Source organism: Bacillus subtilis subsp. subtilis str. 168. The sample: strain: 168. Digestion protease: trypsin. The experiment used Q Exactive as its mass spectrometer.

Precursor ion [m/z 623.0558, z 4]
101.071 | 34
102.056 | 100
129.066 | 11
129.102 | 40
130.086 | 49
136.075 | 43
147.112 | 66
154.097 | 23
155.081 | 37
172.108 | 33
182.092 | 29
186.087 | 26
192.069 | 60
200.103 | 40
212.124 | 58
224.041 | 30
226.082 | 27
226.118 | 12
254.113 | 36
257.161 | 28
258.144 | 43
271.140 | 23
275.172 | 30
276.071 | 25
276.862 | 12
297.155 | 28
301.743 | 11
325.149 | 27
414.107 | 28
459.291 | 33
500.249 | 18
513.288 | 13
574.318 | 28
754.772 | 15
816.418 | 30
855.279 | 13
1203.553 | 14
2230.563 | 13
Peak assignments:
147.112,y1
275.172,y2
459.291,y4
574.318,y5
816.418,y7
200.103,b2
271.140,b3
129.102,y1-H2O
130.086,y1-NH3
257.161,y2-H2O
258.144,y2-NH3
182.092,b2-H2O
254.113,b3-NH3
325.149,b4-NH3
500.249,b9-H2O²⁺
101.071,a1
172.108,a2
186.087,int(AN)
102.056,imm. E
136.075,imm. Y
Top candidate: QAAAYIRNEVANEENNQDALQK (highly likely, 90%)
Modified residues: none | Formula: C103H165N33O39 | Calculated monoisotopic mass: 2488.1942 Da | Intensity explained: 64% | Backbone bonds with an ion: 7 of 21 | Source protein: Large ribosomal subunit protein bL17 (rplQ, P20277) | Location: 61-82 | Species: Bacillus subtilis